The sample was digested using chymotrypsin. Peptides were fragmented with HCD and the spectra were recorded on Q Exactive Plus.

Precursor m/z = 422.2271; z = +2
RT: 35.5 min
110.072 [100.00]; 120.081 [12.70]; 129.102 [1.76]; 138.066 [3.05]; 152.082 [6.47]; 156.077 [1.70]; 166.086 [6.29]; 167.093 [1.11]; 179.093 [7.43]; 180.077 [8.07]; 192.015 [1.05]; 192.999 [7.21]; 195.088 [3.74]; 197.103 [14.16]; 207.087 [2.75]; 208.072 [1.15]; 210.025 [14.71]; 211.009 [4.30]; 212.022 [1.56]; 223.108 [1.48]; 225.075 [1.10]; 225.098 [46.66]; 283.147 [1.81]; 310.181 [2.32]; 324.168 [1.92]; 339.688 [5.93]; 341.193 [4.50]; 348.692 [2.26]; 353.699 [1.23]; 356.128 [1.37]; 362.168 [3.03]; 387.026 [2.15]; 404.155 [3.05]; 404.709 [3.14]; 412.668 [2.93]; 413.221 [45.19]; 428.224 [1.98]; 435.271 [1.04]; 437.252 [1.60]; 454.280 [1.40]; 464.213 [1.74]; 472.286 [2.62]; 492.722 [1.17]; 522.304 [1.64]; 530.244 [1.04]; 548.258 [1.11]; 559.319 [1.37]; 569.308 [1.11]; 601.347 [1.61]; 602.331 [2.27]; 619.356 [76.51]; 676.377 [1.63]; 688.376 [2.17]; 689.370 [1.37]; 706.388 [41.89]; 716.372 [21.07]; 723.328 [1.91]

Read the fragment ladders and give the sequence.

With m/z 422.2271 and charge 2+, the precursor has a neutral mass of 842.440 Da.

Stepping through the y ions from the C-terminus, beginning from water plus a proton (19.018):
y1 166.086: +147.068 = F
y3 435.271: +269.185 = a gap, perhaps L/I + R
y4 522.304: +87.033 = S
y5 619.356: +97.052 = P
y6 706.388: +87.032 = S
Last y ion to MH+: 137.06 = H

Together the steps give HSPS(269.185 Da)F, with each open stretch written as its mass.

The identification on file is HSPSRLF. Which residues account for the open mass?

- RL: calculated 269.185, observed 269.185
Calculated mass 842.440 Da; observed 842.440 Da.

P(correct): 0.99
Ion assignments: imm H = 110.072; imm F = 120.081; y1+ = 166.086; a2+ = 197.103; b2-H2O+ = 207.087; b2+ = 225.098; b5++ = 283.147; y5++ = 310.181; b6++ = 339.688; int. PSR = 341.193; y6++ = 353.699; parent-H2O++ = 413.221; int. SPSR = 428.224; y3+ = 435.271; int. PSRL = 454.280; y4+ = 522.304; b5-NH3+ = 548.258; y5-H2O+ = 601.347; y5-NH3+ = 602.331; y5+ = 619.356; y6-H2O+ = 688.376; y6+ = 706.388